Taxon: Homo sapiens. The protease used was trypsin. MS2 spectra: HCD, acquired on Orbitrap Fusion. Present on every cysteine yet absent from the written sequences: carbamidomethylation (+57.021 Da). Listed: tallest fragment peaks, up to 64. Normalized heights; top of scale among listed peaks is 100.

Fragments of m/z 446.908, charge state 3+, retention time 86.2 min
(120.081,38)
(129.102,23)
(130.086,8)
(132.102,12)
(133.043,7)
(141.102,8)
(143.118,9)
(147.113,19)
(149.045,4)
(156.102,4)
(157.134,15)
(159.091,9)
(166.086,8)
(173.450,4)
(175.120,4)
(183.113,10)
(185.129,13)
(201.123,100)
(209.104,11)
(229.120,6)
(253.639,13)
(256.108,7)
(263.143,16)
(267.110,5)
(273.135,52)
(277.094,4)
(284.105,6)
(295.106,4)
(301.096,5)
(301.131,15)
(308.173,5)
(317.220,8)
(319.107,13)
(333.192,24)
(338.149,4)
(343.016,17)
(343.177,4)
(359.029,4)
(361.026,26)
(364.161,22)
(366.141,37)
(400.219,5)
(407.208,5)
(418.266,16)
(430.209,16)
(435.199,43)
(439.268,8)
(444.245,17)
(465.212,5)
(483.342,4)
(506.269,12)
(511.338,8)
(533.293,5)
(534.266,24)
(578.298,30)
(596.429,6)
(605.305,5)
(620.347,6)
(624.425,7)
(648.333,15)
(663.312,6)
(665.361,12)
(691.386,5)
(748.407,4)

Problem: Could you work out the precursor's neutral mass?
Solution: The m/z less the proton mass (1.00728), all multiplied by 3, is 1337.702 Da.

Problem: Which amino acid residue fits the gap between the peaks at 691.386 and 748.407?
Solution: The gap comes to 57.021. The residue that fits is glycine (G), residue mass 57.021.

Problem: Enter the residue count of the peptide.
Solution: The peptide is 12 residues long.

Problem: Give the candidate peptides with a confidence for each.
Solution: KLSDFGLCTGLK, almost certain

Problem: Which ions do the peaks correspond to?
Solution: 147.113 = y1; 317.220 = y3; 418.266 = y4; 578.298 = y5; 691.386 = y6; 748.407 = y7; 444.245 = b4; 648.333 = b6; 129.102 = y1-H2O; 130.086 = y1-NH3; 201.123 = y4-NH3^2; 301.096 = internal CTG-H2O; 319.107 = internal CTG; 120.081 = imm F; 133.043 = imm C(cam)

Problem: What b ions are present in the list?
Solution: b4 and b6.

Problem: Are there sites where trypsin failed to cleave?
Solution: Number missed: 1, directly after K1.